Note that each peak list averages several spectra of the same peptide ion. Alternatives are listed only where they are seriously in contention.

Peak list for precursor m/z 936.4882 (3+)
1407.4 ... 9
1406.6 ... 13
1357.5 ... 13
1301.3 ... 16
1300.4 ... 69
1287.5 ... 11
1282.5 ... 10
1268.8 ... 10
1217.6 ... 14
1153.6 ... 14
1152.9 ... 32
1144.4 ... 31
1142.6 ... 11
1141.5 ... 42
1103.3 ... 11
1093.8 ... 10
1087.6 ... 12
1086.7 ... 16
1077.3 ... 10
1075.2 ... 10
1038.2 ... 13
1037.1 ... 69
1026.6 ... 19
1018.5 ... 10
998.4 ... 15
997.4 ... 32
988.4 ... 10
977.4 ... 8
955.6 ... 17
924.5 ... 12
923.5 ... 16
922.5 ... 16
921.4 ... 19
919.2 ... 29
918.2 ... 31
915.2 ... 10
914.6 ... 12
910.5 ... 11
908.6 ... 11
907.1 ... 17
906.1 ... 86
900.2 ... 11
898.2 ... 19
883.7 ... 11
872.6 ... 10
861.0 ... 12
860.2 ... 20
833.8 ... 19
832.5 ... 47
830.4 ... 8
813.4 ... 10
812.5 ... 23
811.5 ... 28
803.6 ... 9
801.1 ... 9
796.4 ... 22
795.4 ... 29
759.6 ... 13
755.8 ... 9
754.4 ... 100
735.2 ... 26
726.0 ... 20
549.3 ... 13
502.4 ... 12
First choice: EDYLDVYVFGVGPLVDPVNINALASK (probable)
Calculated mass: 2806.4429 Da
Matched intensity: 54%
Fragment matches:
mz,ion
726.0,y14^2
735.2,b6
754.4,y15^2
830.4,y8
832.5,y17^2
833.8,b15^2
898.2,b7
906.1,y18^2
955.6,y19^2
997.4,b8
998.4,b8 M+1
1026.6,y10
1037.1,y20^2
1086.7,y21^2
1103.3,b20^2
1141.5,y11
1142.6,y11 M+1
1144.4,b9 or y22^2
1282.5,b11-H2O or y24^2
1287.5,b24^2
1300.4,b11
1301.3,b11 M+1
1357.5,b12

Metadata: Species sampled: Rattus norvegicus. The method of fragmentation was CID. The fragment scans are low resolution (about ±0.5 m/z).